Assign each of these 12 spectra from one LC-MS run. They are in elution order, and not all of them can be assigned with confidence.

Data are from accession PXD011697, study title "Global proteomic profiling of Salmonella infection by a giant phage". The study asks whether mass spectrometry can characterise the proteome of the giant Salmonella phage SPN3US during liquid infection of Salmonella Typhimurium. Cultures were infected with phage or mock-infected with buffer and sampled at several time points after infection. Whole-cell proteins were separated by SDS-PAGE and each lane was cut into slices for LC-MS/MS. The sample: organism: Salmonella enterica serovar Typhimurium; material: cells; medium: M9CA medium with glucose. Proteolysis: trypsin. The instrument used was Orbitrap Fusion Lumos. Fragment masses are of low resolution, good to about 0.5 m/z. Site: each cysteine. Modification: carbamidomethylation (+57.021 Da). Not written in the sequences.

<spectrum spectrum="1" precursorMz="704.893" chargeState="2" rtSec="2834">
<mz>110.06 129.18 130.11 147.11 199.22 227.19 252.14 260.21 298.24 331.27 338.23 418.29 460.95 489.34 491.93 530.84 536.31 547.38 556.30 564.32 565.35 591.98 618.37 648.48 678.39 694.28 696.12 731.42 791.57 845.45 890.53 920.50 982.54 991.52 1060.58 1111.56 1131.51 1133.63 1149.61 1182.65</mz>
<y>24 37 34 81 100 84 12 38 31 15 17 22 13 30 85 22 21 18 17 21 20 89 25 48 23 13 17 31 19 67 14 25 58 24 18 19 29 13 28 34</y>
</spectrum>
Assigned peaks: 110.06 [immonium H] | 129.18 [y1-H2O] | 147.11 [y1] | 199.22 [a2] | 227.19 [b2] | 260.21 [y2] | 298.24 [b3] | 331.27 [y3] | 418.29 [y4] | 460.95 [b8^2] | 489.34 [y5] | 491.93 [y9^2] | 536.31 [a5] | 547.38 [y10-H2O^2 or b5-NH3] | 556.30 [y10^2] | 564.32 [b5] | 591.98 [y11^2] | 618.37 [y6] | 648.48 [y12^2] | 678.39 [b6] | 696.12 [prec-H2O^2] | 731.42 [y7] | 791.57 [b7] | 845.45 [y8] | 920.50 [b8] | 982.54 [y9] | 991.52 [b9] | 1060.58 [b10-H2O] | 1111.56 [y10] | 1131.51 [b11-H2O] | 1149.61 [b11] | 1182.65 [y11]
Candidate sequences:
* LLAEHNLEASAIK (near certain)
Modified residues: none
Chemical formula: C62H105N17O20
Cleavages seen: 12 of 12
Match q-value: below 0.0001

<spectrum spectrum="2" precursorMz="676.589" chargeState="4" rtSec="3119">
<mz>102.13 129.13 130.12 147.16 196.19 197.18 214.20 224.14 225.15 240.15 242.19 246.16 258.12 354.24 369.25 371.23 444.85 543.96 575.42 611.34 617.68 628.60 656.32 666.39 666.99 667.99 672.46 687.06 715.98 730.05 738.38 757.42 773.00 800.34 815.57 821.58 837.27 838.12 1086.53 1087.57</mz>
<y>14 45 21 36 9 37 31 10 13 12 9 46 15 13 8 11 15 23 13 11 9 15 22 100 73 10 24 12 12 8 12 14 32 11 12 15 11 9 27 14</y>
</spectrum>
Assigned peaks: 129.13 [y1-H2O] | 147.16 [y1] | 214.20 [a2] | 224.14 [b2-H2O] | 225.15 [b2-NH3] | 242.19 [b2] | 246.16 [y2] | 354.24 [b3-NH3] | 371.23 [b3] | 444.85 [y12^3] | 575.42 [y5] | 611.34 [b5-NH3] | 617.68 [y11^2] | 666.39 [y12^2] | 687.06 [b11^2] | 715.98 [y13^2] | 773.00 [y14^2] | 821.58 [y21^3] | 837.27 [y15^2]
Candidate sequences:
* QLEQEQM[Oxidation]KQNVPSFRPGDTVEVK (near certain)
Modified residues: oxidation on M7
Chemical formula: C115H187N33O40S
Cleavages seen: 10 of 22
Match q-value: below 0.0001

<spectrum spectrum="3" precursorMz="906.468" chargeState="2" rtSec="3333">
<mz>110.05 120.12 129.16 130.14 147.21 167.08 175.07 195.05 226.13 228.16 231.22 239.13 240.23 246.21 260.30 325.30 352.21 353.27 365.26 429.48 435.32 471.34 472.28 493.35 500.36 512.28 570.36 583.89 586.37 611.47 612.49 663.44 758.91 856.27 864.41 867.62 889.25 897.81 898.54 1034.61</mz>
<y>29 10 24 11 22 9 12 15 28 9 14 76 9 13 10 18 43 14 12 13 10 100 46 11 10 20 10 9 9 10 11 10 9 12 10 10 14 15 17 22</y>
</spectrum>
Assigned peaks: 110.05 [immonium H] | 129.16 [y1-H2O] | 147.21 [y1] | 228.16 [y2-H2O] | 239.13 [b2] | 246.21 [y2] | 352.21 [b3] | 353.27 [b3 isotope] | 471.34 [y4] | 512.28 [b4] | 570.36 [y5] | 611.47 [b5] | 856.27 [y16^2]
Candidate sequences:
* THLCVGSLEGSTVPQVK (near certain)
Modified residues: only the fixed ones
Chemical formula: C77H130N22O26S
Cleavages seen: 9 of 16
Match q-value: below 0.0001

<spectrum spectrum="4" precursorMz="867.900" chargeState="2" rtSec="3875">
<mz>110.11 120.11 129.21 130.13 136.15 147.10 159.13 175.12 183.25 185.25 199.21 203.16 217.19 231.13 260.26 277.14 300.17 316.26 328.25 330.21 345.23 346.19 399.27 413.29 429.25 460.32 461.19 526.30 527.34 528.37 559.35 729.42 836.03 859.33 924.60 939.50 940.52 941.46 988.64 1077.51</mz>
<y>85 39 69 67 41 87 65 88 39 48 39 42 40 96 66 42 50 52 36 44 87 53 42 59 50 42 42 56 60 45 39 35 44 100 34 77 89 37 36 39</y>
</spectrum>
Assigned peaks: 129.21 [y1-H2O] | 147.10 [y1] | 159.13 [immonium W] | 203.16 [a2] | 231.13 [b2] | 260.26 [y2] | 300.17 [b3-H2O] | 559.35 [y4] | 988.64 [y8]
Candidate sequences:
* DDSENWEGKDWIIK (very likely)
Modified residues: none
Chemical formula: C77H111N19O27
Cleavages seen: 5 of 13
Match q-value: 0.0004

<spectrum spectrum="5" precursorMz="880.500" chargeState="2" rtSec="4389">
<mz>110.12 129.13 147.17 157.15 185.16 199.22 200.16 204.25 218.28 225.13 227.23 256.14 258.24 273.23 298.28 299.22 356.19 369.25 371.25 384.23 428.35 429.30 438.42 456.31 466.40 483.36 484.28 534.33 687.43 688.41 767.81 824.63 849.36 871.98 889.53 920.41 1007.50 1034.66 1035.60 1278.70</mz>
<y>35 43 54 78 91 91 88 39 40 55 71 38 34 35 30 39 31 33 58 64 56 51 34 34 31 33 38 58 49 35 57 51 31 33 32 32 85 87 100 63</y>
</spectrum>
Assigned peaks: 110.12 [immonium H] | 129.13 [y1-H2O] | 147.17 [y1] | 199.22 [a2] | 218.28 [y2] | 227.23 [b2] | 298.28 [b3] | 456.31 [a5] | 466.40 [b5-H2O] | 483.36 [y5-H2O] | 484.28 [b5] | 687.43 [y7] | 824.63 [y8] | 1034.66 [y10]
Candidate sequences:
* LLAGELEPLHGEIGLAK (toss-up)
* LLAGELEPIHGEIGLAK (toss-up)
Mass alone cannot separate the I and L versions.

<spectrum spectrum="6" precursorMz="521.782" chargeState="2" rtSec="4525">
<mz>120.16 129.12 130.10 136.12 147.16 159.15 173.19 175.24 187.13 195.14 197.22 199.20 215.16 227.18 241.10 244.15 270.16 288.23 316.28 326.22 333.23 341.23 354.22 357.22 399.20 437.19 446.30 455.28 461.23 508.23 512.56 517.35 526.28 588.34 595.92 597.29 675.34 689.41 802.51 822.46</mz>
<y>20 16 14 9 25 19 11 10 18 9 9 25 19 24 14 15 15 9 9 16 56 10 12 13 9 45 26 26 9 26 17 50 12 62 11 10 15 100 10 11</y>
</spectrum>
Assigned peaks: 129.12 [y1-H2O] | 147.16 [y1] | 159.15 [immonium W] | 241.10 [b2] | 326.22 [a3] | 333.23 [y2] | 354.22 [b3] | 437.19 [b4-H2O] | 446.30 [y3] | 455.28 [b4] | 508.23 [b5-H2O] | 517.35 [y4] | 526.28 [b5] | 588.34 [y5] | 597.29 [b6] | 689.41 [y6] | 802.51 [y7]
Candidate sequences:
* [Gln->pyro-Glu]-QEITAALWK (near certain)
Modified residues: cyclisation to pyroglutamate on the N-terminus
Chemical formula: C49H75N11O14
Cleavages seen: 7 of 8
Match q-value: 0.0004

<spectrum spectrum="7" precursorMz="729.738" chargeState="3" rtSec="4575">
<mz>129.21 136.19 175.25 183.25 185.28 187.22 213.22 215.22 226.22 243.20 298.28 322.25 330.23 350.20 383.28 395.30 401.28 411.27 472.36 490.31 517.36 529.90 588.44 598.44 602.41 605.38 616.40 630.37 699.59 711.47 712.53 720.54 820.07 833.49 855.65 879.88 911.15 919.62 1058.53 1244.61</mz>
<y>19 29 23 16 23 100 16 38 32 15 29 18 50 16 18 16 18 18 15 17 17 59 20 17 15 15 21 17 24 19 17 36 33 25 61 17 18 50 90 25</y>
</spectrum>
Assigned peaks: 136.19 [immonium Y] | 175.25 [y1] | 322.25 [a2] | 350.20 [b2] | 383.28 [y3-H2O] | 401.28 [y3] | 588.44 [b10^2] | 598.44 [y5-NH3] | 605.38 [y11-H2O^2] | 699.59 [y13^2] | 820.07 [y15^2] | 855.65 [y16^2] | 919.62 [y17^2]
Candidate sequences:
* YWQAQIVASQGRPSLTLLR (very likely)
Modified residues: none
Chemical formula: C99H159N29O27
Cleavages seen: 7 of 18
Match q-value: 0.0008

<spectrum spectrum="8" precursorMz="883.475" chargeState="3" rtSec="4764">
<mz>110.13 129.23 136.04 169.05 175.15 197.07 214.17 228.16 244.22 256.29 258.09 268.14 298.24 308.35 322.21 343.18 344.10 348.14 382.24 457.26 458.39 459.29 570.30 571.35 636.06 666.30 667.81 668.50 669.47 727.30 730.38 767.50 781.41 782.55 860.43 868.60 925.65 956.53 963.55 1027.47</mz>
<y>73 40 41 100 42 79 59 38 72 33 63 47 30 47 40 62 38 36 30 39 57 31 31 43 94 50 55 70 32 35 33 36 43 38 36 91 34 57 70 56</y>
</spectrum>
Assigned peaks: 136.04 [immonium Y] | 175.15 [y1] | 322.21 [y2] | 348.14 [b3] | 667.81 [y12^2] | 730.38 [y6] | 860.43 [b16^2] | 1027.47 [y9]
Candidate sequences:
* LAYLSQQLTQPAPPLPVTPVPDM[Oxidation]R (very likely)
Modified residues: oxidation on M23
Chemical formula: C120H194N30O35S
Cleavages seen: 7 of 23
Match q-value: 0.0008

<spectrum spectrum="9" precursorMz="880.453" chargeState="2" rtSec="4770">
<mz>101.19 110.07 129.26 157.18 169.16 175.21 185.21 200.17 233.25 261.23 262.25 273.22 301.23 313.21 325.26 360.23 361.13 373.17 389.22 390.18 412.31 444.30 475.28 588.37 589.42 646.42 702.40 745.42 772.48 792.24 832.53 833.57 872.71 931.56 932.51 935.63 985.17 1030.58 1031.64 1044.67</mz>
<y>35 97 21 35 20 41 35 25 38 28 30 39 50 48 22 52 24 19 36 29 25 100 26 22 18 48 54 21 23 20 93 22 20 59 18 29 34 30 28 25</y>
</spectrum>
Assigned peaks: 157.18 [y1-H2O] | 175.21 [y1] | 233.25 [a2] | 261.23 [b2] | 360.23 [y3] | 389.22 [b3] | 475.28 [y4] | 588.37 [y5] | 772.48 [y7]
Candidate sequences:
* M[Oxidation]LQQTIEQALLDQGR (near certain)
Modified residues: oxidation on M1
Chemical formula: C73H126N22O26S
Cleavages seen: 7 of 14
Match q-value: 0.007

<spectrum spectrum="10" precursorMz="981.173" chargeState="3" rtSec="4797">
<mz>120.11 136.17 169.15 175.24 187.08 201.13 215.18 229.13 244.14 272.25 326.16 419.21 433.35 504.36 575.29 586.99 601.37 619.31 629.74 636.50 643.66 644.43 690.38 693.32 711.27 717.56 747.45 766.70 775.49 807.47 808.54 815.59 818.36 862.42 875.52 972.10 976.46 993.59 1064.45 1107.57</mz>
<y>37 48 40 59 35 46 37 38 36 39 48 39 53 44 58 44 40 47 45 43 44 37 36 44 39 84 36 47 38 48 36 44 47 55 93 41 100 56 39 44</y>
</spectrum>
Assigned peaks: 120.11 [immonium F] | 433.35 [y4] | 504.36 [y5] | 575.29 [y6] | 636.50 [b6] | 690.38 [y7] | 775.49 [b14^2] | 807.47 [y23^3] | 818.36 [y8] | 875.52 [y9] | 976.46 [y10] | 1107.57 [y11]
Candidate sequences:
* QVHASIKPVETLFVVDAMTGQDAANTAK (very likely)
Modified residues: none
Chemical formula: C128H209N35O42S
Cleavages seen: 11 of 27
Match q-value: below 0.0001

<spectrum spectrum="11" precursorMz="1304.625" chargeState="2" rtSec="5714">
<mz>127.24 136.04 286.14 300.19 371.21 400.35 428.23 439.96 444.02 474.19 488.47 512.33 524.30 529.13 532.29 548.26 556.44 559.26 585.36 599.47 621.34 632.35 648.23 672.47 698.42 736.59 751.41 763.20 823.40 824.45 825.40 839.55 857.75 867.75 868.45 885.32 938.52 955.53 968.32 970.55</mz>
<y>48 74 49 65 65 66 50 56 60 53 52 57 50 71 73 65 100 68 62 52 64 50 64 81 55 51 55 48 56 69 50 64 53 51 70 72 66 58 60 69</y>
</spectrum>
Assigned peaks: 136.04 [immonium Y] | 488.47 [y4] | 585.36 [y5] | 698.42 [y6] | 751.41 [b7]
Candidate sequences:
* NGM[Oxidation]DM[Oxidation]GIVNAGQLAIYDDLPAELR (toss-up)

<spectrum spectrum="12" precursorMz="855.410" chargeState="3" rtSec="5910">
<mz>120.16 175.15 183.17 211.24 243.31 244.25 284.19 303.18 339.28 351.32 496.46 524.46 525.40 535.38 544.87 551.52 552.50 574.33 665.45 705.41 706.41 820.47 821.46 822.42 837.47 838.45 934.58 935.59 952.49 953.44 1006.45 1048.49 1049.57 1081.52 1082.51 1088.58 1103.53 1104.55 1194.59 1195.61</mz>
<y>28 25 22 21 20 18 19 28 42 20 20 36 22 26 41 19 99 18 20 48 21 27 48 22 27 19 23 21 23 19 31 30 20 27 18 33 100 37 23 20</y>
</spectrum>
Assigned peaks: 120.16 [immonium F] | 175.15 [y1] | 535.38 [y4] | 544.87 [b9^2] | 552.50 [y10^2] | 705.41 [y6] | 706.41 [y6 isotope] | 820.47 [y7] | 1006.45 [y9] | 1088.58 [b9] | 1103.53 [y10] | 1104.55 [y10 isotope]
Candidate sequences:
* ESFHLM[Oxidation]VLDLM[Oxidation]LPGEDGLSICR (very likely)
Modified residues: oxidation on M6 and oxidation on M11
Chemical formula: C110H178N28O36S3
Cleavages seen: 7 of 21
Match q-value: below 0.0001